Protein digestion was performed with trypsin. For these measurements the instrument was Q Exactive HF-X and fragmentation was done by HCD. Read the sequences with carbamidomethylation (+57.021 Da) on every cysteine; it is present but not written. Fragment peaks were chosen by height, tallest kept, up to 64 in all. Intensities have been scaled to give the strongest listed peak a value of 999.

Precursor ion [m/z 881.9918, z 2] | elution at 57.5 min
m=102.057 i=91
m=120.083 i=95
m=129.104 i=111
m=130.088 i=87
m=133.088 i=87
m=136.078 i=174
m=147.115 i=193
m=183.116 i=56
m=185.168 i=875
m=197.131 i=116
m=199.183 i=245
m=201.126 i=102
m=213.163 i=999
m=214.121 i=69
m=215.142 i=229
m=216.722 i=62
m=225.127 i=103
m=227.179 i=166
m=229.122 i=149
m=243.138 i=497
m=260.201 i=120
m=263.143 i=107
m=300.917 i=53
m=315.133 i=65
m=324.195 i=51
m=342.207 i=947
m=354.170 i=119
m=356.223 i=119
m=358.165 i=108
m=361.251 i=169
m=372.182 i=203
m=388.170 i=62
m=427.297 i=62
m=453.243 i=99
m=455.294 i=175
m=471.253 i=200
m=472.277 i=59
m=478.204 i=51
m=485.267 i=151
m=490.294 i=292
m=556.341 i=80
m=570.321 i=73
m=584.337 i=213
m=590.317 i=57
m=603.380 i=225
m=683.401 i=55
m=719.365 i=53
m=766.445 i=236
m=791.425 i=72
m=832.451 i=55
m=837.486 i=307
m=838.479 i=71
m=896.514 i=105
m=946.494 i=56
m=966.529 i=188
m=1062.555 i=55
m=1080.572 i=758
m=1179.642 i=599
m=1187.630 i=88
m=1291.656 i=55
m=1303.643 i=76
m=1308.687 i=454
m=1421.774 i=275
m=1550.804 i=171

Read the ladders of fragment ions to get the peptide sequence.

The precursor ion (m/z 881.9918, charge 2+) has a neutral mass of 1761.969 Da.

For the y series, read from the C-terminus and start from water plus a proton (19.018):
y1 147.115: +128.097 = K
y2 260.201: +113.086 = L/I
y3 361.251: +101.050 = T
y4 490.294: +129.043 = E
y5 603.380: +113.086 = L/I
y6 766.445: +163.065 = Y
y7 837.486: +71.041 = A
y8 966.529: +129.043 = E
y9 1080.572: +114.043 = N
y10 1179.642: +99.070 = V
y11 1308.687: +129.045 = E
y12 1421.774: +113.087 = L/I
y13 1550.804: +129.030 = E
Gap from the last y ion to MH+: 212.17 = a gap, perhaps L/I + V

b fragments, read from the N-terminus, starting with one proton (1.007):
b2 213.163: +212.156 = a gap, perhaps L/I + V
b3 342.207: +129.044 = E
b4 455.294: +113.087 = L/I
b5 584.337: +129.043 = E
b6 683.401: +99.064 = V

That gives <212.156>ELEVNEAYLETLK; these steps do not settle the rest. I and L are not distinguished.

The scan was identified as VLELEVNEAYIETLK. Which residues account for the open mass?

VL weighs 212.152, for the gap of 212.156.
Peptide mass: 1761.940 Da (calculated).

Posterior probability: 99%
Annotated peaks:
147.115 y1
260.201 y2
361.251 y3
490.294 y4
603.380 y5
766.445 y6
837.486 y7
966.529 y8
1080.572 y9
1179.642 y10
1308.687 y11
1421.774 y12
1550.804 y13
832.451 y14^2
213.163 b2
342.207 b3
455.294 b4
584.337 b5
683.401 b6
129.104 y1-H2O
130.088 y1-NH3
1062.555 y9-H2O
1291.656 y11-NH3
324.195 b3-H2O
185.168 a2
427.297 a4
556.341 a5
197.131 int(TL-H2O)
201.126 int(EV-CO)
214.121 int(VN)
215.142 int(TL)
225.127 int(LE-H2O)
229.122 int(EV)
243.138 int(LE)
315.133 int(NEA)
354.170 int(ELE-H2O)
356.223 int(LEL)
372.182 int(ELE)
471.253 int(ELEV)
478.204 int(NEAY)
485.267 int(LELE)
102.057 imm. E
136.078 imm. Y